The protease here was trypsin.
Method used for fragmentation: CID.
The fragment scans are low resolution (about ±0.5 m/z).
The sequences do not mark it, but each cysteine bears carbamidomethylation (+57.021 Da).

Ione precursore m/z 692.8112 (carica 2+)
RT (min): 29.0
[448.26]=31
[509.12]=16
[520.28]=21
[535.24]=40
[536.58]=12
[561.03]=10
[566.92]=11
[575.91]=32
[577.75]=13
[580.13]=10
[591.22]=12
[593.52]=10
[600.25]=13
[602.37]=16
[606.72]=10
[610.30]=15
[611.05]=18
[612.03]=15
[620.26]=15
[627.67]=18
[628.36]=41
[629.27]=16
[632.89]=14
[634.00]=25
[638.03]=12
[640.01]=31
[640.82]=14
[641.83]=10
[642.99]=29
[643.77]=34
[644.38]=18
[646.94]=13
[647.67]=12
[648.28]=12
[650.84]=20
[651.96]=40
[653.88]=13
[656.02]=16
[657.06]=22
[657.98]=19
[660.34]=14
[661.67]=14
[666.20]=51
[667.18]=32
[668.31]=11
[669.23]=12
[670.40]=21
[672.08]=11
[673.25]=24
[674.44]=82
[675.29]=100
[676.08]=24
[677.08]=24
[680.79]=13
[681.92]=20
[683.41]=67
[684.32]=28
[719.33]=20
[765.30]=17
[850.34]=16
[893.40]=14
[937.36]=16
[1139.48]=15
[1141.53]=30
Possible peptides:
1. AYQEQVMSN[+0.9840]SAR	strong, 95%
Modifications: deamidation on N9; Elemental formula: C56H89N17O22S; Calculated monoisotopic mass: 1383.6089 Da; Backbone bonds with an ion: 7 of 11; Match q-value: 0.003
Explained peaks: precursor-H2O++ = 683.41; y6+ = 666.20; y5+ = 535.24; y10++ = 575.91; y4+ = 448.26; b6+ = 719.33; y7+ = 765.30; b8+ = 937.36; b7+ = 850.34; b5-H2O+ = 602.37; b5+ = 620.26; b10+ = 1139.48; y8+ = 893.40